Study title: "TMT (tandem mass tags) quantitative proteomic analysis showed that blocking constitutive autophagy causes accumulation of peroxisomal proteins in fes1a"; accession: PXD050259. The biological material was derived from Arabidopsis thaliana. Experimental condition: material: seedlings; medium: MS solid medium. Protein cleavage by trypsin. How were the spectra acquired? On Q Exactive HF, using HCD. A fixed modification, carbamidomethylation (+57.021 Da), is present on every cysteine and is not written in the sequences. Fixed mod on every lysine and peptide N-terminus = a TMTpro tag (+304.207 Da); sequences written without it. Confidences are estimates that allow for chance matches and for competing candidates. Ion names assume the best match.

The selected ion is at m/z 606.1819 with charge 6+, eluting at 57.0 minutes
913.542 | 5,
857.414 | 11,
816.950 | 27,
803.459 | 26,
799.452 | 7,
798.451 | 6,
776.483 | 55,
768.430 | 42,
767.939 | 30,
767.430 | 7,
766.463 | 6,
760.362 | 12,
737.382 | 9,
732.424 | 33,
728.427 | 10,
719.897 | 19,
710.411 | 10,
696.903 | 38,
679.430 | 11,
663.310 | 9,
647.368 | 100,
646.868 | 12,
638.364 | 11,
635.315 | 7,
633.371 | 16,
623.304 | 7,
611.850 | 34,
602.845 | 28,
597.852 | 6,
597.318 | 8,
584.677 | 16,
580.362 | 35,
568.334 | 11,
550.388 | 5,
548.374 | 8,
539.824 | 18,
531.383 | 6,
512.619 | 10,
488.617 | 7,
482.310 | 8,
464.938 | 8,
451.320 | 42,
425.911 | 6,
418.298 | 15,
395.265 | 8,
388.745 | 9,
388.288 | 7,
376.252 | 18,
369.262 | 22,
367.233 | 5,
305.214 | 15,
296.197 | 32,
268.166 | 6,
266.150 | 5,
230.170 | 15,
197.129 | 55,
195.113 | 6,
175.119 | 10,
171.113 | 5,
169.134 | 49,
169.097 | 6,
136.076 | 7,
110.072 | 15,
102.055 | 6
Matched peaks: imm E 102.06, imm H 110.07, AP internal 169.10, PV-CO internal 169.13, AV internal 171.11, PP internal 195.11, PV internal 197.13, APV internal 268.17, PVV internal 296.20, intact tag 305.21, APVV internal 367.23, b_1^2+ 369.26, y_4^2+ 388.75, PVVV internal 395.27, y_1 451.32, b_3^2+ 482.31, y_11^3+ 512.62, b_4^2+ 539.82, b_5^2+ 568.33, y_2 580.36, b_6-H2O^2+ 602.85, b_6^2+ 611.85, PPVEEA internal 623.30, b_7-H2O^2+ 638.36, b_7^2+ 647.37, PVEEAH internal 663.31, y_3 679.43, b_8^2+ 696.90, y_10^2+ 719.90, b_9^2+ 732.42, b_10^2+ 767.94, y_11^2+ 768.43, y_4 776.48, b_11^2+ 803.46, y_12^2+ 816.95, y_5 913.54
Sequence: KPEDGSAVAAAPVVVPPPVEEAHPVEK 99%
PTMs: only the fixed ones | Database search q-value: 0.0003 | Protein: Dehydrin ERD14 (ERD14, P42763) | Location: 131-157 | Neutral mass: 3631.048 Da | Residues whose order the peaks leave open: P2-E3, P12-V15, P18-A22